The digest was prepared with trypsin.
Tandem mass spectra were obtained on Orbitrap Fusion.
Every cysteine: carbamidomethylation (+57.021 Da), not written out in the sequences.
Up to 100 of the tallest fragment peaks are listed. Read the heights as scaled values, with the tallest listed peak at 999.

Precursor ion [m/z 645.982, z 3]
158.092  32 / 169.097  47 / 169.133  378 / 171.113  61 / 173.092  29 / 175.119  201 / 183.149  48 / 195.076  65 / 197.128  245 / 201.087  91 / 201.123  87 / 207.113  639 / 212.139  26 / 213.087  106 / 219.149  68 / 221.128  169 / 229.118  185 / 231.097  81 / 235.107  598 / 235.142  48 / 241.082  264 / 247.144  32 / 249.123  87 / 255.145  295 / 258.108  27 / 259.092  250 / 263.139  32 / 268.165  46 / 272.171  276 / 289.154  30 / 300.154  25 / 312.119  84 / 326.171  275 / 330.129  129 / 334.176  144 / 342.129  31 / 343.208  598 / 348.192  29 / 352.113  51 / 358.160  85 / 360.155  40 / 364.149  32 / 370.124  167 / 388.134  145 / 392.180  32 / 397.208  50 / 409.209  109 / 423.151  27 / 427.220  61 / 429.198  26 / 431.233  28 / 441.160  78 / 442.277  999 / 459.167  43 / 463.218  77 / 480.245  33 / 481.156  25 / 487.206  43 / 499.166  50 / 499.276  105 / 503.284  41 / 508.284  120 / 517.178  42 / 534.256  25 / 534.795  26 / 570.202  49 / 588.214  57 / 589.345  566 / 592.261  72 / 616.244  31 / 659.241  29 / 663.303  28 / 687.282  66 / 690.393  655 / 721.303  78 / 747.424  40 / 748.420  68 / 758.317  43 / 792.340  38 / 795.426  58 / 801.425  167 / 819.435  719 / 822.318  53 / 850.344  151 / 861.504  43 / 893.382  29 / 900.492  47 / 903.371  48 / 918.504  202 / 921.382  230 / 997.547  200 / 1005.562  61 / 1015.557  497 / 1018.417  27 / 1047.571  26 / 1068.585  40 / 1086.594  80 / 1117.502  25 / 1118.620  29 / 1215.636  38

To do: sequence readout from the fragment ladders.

Precursor: m/z 645.982; charge: 3+; neutral mass: 1934.924 Da.

y ions in order from the C-terminus, measured from water plus a proton (19.018):
y1 175.119: +156.101 = R
y2 272.171: +97.052 = P
y3 343.208: +71.037 = A
y4 442.277: +99.069 = V
y5 589.345: +147.068 = F
y6 690.393: +101.048 = T
y7 819.435: +129.042 = E
y8 918.504: +99.069 = V
y9 1015.557: +97.053 = P
y10 1086.594: +71.037 = A
y11 1215.636: +129.042 = E
The gap from the last y ion to the whole peptide (MH+) is 720.30, which corresponds to residues left unassigned

b ions read from the N-terminal end; the starting point is a proton (1.007):
b2 235.107: +234.100 = a gap (could be A + Y, or F + S, or H + P, in either order)
b3 334.176: +99.069 = V
b4 463.218: +129.042 = E
b5 592.261: +129.043 = E
b6 721.303: +129.042 = E
b7 850.344: +129.041 = E
b8 921.382: +71.038 = A
b10 1117.502: +196.120 = a gap (could be P + V, in either order)

Putting the steps together: [234.100]VEEEEAPVETFVAPR. This is not a full sequence.

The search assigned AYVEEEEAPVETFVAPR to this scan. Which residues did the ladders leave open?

Gap 234.100 -> AY (234.100)
The whole peptide comes to 1934.926 Da, against 1934.924 measured.

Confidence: almost certain
Marked peaks: y1 (175.119); y2 (272.171); y3 (343.208); y4 (442.277); y5 (589.345); y6 (690.393); y7 (819.435); y8 (918.504); y9 (1015.557); y9++ (508.284); y10 (1086.594); y11 (1215.636); b2 (235.107); b3 (334.176); b4 (463.218); b5 (592.261); b6 (721.303); b7 (850.344); b8 (921.382); b10 (1117.502); y1-NH3 (158.092); y2-NH3 (255.145); y7-H2O (801.425); y8-H2O (900.492); y9-H2O (997.547); y9-H2O++ (499.276); y10-H2O (1068.585); y10-H2O++ (534.795); b8-H2O (903.371); a2 (207.113); a8 (893.382); int. AP (169.097); int. PV-CO (169.133); int. VA (171.113); int. EA-CO (173.092); int. PV (197.128); int. EA (201.087); int. VE-CO (201.123); int. ET-H2O (213.087); int. FV-CO (219.149); int. TF-CO (221.128); int. VE (229.118); int. ET (231.097); int. YV-CO (235.142); int. EE-H2O (241.082); int. FV (247.144); int. TF (249.123); int. EE (259.092); int. YV (263.139); int. APV (268.165); int. EEA-H2O (312.119); int. PVE (326.171); int. EEA (330.129); int. TFV (348.192); int. VEE (358.160); int. EEE-H2O (370.124); int. EEE (388.134); int. YVE (392.180); int. EAPV (397.208); int. PVET (427.220); int. VEEE (487.206); int. EEEE (517.178)